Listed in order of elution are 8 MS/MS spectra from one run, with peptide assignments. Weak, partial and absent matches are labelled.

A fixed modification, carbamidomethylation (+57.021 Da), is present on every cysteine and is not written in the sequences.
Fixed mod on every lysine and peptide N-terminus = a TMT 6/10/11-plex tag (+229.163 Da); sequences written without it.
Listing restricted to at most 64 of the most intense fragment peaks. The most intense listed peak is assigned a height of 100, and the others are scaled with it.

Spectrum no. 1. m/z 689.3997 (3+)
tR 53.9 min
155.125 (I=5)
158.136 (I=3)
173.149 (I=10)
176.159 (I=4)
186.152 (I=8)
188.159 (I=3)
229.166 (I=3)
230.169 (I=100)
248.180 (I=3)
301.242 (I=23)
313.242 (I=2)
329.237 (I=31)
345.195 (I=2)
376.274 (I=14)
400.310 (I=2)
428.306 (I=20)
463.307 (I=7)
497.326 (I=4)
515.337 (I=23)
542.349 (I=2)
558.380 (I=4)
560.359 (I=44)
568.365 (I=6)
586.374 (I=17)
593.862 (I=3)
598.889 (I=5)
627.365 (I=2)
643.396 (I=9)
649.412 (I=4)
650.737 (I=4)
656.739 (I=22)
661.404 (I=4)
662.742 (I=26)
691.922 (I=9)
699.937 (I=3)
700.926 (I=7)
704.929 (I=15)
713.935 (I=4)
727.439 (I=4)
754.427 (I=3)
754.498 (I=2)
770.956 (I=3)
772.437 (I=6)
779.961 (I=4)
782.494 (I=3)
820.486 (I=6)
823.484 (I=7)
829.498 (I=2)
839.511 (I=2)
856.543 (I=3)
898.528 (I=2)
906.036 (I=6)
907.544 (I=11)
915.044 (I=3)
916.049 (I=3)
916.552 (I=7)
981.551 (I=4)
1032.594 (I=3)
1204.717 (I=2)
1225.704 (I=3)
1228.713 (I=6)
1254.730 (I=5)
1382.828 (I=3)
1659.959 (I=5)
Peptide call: VVSAPVGKET(ph)PSK
Confidence: high, 99%
Calculated mass: 2065.1793 Da
Precursor error: -1.0 ppm
Matched intensity: 69%
Explained peaks:
230.169	intact tag
301.242	a1
329.237	b1
376.274	y1
400.310	a2
428.306	b2
463.307	y2
497.326	b3-H2O
515.337	b3
542.349	y3-H2O
558.380	a4
560.359	y3
568.365	b4-H2O
586.374	b4
593.862	y7-H3PO4(2+)
598.889	b8(2+)
643.396	y4-H3PO4
656.739	precursor-H3PO4(3+)
691.922	y9-H3PO4(2+)
704.929	b10-H3PO4(2+)
727.439	y10-H3PO4(2+)
754.498	a6
770.956	y11-H3PO4(2+)
772.437	y5-H3PO4
782.494	b6
820.486	y12-H3PO4(2+)
839.511	b7
1382.828	y9-H3PO4

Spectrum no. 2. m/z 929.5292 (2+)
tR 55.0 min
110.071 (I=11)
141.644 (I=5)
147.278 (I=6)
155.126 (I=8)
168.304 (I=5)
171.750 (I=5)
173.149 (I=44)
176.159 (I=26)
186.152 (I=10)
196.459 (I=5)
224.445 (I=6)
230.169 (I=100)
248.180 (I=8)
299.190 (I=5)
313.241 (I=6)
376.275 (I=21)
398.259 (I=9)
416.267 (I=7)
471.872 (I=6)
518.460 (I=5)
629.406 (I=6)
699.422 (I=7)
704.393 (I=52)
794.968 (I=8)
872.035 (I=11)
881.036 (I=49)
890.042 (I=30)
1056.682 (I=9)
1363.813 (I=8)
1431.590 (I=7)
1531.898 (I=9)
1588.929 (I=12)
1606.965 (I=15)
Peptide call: S(ph)VSTLKPCAK
Confidence: low, 50%
Could also be: SVS(ph)TLKPCAK [very low, 25%]; SVST(ph)LKPCAK [very low, 15%]
Explained peaks under the best match:
230.169	intact tag
376.275	y1
398.259	b2-H3PO4
699.422	b5-H3PO4
704.393	y4
1056.682	b6-H3PO4

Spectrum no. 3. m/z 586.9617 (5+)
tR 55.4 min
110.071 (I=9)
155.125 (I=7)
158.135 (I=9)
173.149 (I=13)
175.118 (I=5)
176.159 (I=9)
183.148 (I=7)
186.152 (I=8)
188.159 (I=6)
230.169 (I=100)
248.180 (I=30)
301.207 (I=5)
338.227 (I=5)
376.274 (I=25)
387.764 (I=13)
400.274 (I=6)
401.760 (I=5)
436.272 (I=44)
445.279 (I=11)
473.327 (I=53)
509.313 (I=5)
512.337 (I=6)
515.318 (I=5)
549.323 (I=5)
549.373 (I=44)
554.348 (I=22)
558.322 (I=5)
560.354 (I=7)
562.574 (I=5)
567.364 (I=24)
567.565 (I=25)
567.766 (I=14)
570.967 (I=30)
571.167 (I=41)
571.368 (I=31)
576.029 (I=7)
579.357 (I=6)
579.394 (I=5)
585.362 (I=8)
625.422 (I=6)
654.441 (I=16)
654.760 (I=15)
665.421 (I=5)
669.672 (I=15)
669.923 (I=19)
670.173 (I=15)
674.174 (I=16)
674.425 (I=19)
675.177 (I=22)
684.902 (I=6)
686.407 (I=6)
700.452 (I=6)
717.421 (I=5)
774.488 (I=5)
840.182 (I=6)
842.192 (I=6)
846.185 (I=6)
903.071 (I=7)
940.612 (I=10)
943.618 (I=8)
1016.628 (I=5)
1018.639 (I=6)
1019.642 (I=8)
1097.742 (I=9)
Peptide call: TNKS(ph)PEAKPLPGKLPK
Confidence: fairly high, 85%
Calculated mass: 2929.7744 Da
Precursor error: -0.8 ppm
Matched intensity: 44%
Explained peaks:
230.169	intact tag
376.274	y1
401.760	b3(2+)
436.272	b4-H3PO4(2+)
473.327	y2
512.337	internal-PGK
549.323	b6-H3PO4(2+)
549.373	y6(2+)
567.364	precursor-H3PO4(5+)
567.565	precursor-H3PO4(5+) 13C
567.766	precursor-H3PO4(5+) 13C2
579.394	y10(3+)
625.422	internal-LPGK
654.441	y8(2+)
654.760	y12(3+)
1097.742	y6

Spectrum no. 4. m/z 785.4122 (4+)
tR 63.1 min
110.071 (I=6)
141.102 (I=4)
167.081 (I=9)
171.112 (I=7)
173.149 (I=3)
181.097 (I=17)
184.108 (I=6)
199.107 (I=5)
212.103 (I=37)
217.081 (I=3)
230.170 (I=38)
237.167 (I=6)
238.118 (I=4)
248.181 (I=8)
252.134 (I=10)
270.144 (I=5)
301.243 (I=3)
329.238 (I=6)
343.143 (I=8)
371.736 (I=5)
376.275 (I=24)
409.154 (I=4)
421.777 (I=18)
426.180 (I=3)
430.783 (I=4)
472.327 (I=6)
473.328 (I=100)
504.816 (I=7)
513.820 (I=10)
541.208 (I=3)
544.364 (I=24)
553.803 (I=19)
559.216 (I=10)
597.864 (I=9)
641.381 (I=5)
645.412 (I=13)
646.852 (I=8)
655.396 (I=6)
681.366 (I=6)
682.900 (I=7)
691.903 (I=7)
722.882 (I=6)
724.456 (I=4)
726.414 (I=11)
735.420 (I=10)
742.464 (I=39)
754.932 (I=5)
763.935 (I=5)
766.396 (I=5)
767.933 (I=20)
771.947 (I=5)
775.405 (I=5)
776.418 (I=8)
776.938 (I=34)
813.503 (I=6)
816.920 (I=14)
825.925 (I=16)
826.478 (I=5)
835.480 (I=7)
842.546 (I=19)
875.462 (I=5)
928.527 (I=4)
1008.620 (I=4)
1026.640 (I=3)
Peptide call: VSKS(ph)PSPASTSTVPNMTDAPTAPK
Confidence: medium, 75%
Could also be: VSKSPS(ph)PASTSTVPNMTDAPTAPK [very low, 15%]; VS(ph)KSPSPASTSTVPNMTDAPTAPK [very low, 10%]
Explained peaks under the best match:
171.112	internal-PT-CO
181.097	internal-PT-H2O
184.108	internal-PN-CO
199.107	internal-PT
212.103	internal-PN
217.081	internal-TD
230.170	intact tag
237.167	y2(2+)
252.134	internal-APT-H2O
270.144	internal-APT
301.243	a1
329.238	b1
343.143	internal-PNM
371.736	y5(2+)
376.275	y1
421.777	b4-H3PO4(2+)
473.328	y2
513.820	b6-H3PO4(2+)
544.364	y3
553.803	b6-H2O(2+)
559.216	internal-PNMTD
597.864	b8-H3PO4(2+)
641.381	b9-H3PO4(2+)
645.412	y4
646.852	b8(2+)
681.366	b9-H2O(2+)
691.903	b10-H3PO4(2+)
724.456	y5-H2O
735.420	b11-H3PO4(2+)
742.464	y5
775.405	b11-H2O(2+)
813.503	y6
825.925	b12-H2O(2+)
835.480	b13-H3PO4(2+)
842.546	b4-H3PO4
875.462	b13-H2O(2+)
928.527	y7
1026.640	b6-H3PO4

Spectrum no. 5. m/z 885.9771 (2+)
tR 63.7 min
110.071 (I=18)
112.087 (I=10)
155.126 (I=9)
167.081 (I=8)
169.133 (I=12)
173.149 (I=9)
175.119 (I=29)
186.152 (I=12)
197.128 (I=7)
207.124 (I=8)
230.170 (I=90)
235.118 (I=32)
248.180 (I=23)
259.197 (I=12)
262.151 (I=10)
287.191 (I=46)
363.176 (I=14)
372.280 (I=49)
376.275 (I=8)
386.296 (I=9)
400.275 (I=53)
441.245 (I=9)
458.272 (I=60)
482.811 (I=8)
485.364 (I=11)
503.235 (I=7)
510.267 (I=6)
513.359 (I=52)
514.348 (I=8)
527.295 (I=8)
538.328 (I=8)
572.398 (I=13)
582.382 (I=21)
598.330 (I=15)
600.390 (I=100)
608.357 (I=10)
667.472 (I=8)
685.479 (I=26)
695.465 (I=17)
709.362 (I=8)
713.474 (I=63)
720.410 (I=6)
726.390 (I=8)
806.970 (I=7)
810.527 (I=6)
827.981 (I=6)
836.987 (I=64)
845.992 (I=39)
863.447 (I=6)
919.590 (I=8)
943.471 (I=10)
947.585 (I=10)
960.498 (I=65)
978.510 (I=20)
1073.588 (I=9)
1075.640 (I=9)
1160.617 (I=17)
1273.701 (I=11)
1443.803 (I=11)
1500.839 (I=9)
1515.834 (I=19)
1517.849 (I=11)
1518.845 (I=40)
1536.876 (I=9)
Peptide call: GILSLPHQAS(ph)PVSR
Confidence: high, 99%
Calculated mass: 1769.9392 Da
Precursor error: +0.2 ppm
Matched intensity: 77%
Explained peaks:
110.071	Imm-H
112.087	Imm-R-NH3
169.133	internal-PV-CO
175.119	y1
197.128	internal-PV
207.124	internal-PH-CO
230.170	intact tag
235.118	internal-PH
259.197	a1
262.151	y2
287.191	b1
363.176	internal-PHQ
372.280	a2
400.275	b2
441.245	y4-NH3
458.272	y4
485.364	a3
513.359	b3
527.295	y5-H3PO4
538.328	b8(2+)
572.398	a4
582.382	b4-H2O
598.330	y6-H3PO4
600.390	b4
608.357	b10-H3PO4(2+)
685.479	a5
695.465	b5-H2O
713.474	b5
726.390	y7-H3PO4
810.527	b6
836.987	precursor-H3PO4(2+)
863.447	y8-H3PO4
919.590	a7
947.585	b7
960.498	y9-H3PO4
1073.588	y10-H3PO4
1075.640	b8
1160.617	y11-H3PO4
1273.701	y12-H3PO4

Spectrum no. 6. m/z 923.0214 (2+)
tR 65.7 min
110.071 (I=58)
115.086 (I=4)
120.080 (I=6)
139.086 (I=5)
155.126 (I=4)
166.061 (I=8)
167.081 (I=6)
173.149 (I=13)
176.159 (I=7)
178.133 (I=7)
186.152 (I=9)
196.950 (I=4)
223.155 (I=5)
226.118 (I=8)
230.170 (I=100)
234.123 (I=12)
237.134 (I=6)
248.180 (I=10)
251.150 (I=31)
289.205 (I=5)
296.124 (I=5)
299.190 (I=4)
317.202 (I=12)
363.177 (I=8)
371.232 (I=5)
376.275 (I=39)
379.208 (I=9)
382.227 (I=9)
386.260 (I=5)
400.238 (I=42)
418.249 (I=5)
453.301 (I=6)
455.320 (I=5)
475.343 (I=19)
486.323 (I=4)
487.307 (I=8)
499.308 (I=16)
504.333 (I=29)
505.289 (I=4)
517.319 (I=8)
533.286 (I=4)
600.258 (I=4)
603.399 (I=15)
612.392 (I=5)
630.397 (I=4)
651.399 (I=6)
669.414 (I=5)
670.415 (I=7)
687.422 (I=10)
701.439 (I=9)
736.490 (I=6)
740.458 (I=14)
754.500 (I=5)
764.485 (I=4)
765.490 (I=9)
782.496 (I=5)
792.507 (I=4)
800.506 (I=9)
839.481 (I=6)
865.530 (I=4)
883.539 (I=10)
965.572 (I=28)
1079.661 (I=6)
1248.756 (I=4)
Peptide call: ST(ph)VLGLPQHVQK
Confidence: fairly high, 85%
Could also be: S(ph)TVLGLPQHVQK [very low, 10%]
Calculated mass: 1844.0327 Da
Precursor error: -2.4 ppm
Matched intensity: 54%
Explained peaks under the best match:
110.071	Imm-H
230.170	intact tag
289.205	a1
317.202	b1
363.177	internal-PQH
376.275	y1
400.238	b2-H3PO4
486.323	y2-H2O
487.307	y2-NH3
499.308	b3-H3PO4
504.333	y2
603.399	y3
612.392	b4-H3PO4
669.414	b5-H3PO4
740.458	y4
782.496	b6-H3PO4
965.572	y6
1248.756	y9

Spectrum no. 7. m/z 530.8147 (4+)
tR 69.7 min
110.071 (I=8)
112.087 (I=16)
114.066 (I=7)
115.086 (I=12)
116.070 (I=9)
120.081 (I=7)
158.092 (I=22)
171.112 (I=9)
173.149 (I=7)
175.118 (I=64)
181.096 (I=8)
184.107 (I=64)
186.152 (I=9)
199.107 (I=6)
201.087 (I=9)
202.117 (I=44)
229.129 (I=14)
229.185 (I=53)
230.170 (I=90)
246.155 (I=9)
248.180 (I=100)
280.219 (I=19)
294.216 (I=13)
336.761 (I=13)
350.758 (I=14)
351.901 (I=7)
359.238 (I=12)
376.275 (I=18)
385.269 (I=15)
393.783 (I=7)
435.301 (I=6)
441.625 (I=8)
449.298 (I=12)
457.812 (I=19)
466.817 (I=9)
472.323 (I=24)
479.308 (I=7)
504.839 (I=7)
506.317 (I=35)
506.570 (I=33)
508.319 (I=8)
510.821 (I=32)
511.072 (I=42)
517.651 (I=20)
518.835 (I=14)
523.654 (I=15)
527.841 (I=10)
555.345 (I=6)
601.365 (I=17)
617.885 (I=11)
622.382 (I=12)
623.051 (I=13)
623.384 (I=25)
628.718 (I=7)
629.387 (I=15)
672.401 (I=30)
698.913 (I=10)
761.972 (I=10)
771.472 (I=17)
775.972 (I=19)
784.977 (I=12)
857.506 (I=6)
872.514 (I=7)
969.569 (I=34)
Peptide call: KLS(ph)QRPTVAELLAR
Confidence: high, 99%
Calculated mass: 2119.2284 Da
Precursor error: +0.6 ppm
Matched intensity: 40%
Explained peaks:
112.087	Imm-R-NH3
158.092	y1-NH3
175.118	y1
229.129	y2-NH3
230.170	intact tag
246.155	y2
294.216	b1(2+)
350.758	b2(2+)
359.238	y3
385.269	b3-H3PO4(2+)
449.298	b4-H3PO4(2+)
472.323	y4
506.317	precursor-H3PO4(4+)
506.570	precursor-H3PO4(4+) 13C
601.365	y5
672.401	y6
771.472	y7
775.972	b10-H3PO4(2+)
872.514	y8
969.569	y9

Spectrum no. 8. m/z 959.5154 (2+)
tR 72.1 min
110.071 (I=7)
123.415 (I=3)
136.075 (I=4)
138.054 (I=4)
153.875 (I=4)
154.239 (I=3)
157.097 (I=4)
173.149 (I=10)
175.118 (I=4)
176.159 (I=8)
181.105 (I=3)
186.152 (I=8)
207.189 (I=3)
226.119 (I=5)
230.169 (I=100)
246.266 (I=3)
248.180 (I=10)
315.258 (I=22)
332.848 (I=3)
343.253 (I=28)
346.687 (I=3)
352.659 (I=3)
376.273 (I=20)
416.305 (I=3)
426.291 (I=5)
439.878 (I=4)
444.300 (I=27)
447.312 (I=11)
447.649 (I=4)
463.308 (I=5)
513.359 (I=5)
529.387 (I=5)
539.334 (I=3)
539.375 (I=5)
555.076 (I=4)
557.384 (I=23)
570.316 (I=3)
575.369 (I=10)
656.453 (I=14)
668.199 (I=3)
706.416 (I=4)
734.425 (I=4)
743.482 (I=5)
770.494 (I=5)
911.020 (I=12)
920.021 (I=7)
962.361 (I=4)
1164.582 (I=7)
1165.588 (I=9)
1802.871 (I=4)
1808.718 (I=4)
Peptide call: ITLVSS(ph)GSGTMGAAK
Confidence: low, 45%
Could also be: ITLVSSGS(ph)GTMGAAK [very low, 25%]; ITLVSSGSGT(ph)MGAAK [very low, 15%]
Explained peaks under the best match:
230.169	intact tag
315.258	a1
343.253	b1
376.273	y1
416.305	a2
426.291	b2-H2O
444.300	b2
447.312	y2
529.387	a3
539.375	b3-H2O
557.384	b3
575.369	y4
656.453	b4
706.416	y5
743.482	b5
1164.582	y11-H3PO4
1165.588	y11-H3PO4 13C

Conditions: Source organism: Homo sapiens. Cell lysates digested, labelled with tandem mass tags, phosphopeptides enriched by immobilized metal affinity chromatography (stepwise elution fractions); LC-MS/MS on a Q Exactive with MS2-based TMT quantitation. Peptides were produced with trypsin as the protease. The experiment used Q Exactive as its mass spectrometer.